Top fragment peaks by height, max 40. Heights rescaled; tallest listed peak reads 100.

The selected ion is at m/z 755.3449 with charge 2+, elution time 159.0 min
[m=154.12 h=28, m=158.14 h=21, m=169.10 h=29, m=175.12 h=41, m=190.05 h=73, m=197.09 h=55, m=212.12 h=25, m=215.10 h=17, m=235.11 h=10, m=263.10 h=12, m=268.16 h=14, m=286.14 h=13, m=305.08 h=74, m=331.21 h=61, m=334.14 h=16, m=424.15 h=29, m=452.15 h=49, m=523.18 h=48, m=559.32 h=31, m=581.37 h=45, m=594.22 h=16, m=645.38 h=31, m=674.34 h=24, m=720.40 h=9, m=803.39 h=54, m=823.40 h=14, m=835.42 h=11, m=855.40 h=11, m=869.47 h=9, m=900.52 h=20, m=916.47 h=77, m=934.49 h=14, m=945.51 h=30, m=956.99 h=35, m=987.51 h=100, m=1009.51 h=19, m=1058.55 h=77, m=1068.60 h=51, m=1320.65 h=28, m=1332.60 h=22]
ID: [+42.0106]-M[+15.9949]DFAALEDIDGVR
Confidence: 0.99
Elemental formula: C64H100N16O24S
Calculated mass: 1508.6817 Da
Matched intensity: 60%
Backbone bonds with an ion: 9 of 12
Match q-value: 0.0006
Source protein: Protein transport protein SEC23 (CHLRE_03g180850v5, A8JH39)
Observed mass: 1508.675 Da
Stretches of unproven order: E7-D8, I9-D10, G11-V12
Fragment annotation:
[m=154.12 h=28 unknown, m=158.14 h=21 unknown, m=169.10 h=29 unknown, m=175.12 h=41 y1+, m=190.05 h=73 b1+, m=197.09 h=55 unknown, m=212.12 h=25 unknown, m=215.10 h=17 unknown, m=235.11 h=10 DF-CO internal, m=263.10 h=12 DF internal, m=268.16 h=14 unknown, m=286.14 h=13 IDG internal, m=305.08 h=74 b2+, m=331.21 h=61 y3+, m=334.14 h=16 DFA internal, m=424.15 h=29 a3+, m=452.15 h=49 b3+, m=523.18 h=48 b4+, m=559.32 h=31 y5+, m=581.37 h=45 unknown, m=594.22 h=16 b5+, m=645.38 h=31 unknown, m=674.34 h=24 unknown, m=720.40 h=9 unknown, m=803.39 h=54 y7+, m=823.40 h=14 unknown, m=835.42 h=11 unknown, m=855.40 h=11 unknown, m=869.47 h=9 unknown, m=900.52 h=20 unknown, m=916.47 h=77 y8+, m=934.49 h=14 unknown, m=945.51 h=30 unknown, m=956.99 h=35 unknown, m=987.51 h=100 y9+, m=1009.51 h=19 unknown, m=1058.55 h=77 y10+, m=1068.60 h=51 unknown, m=1320.65 h=28 y12+, m=1332.60 h=22 unknown]

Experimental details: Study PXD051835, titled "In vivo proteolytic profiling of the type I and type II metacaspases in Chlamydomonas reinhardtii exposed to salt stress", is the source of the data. The sample was obtained from Chlamydomonas reinhardtii. The enzyme used for digestion was trypsin. Tandem mass spectra were obtained on Q Exactive HF.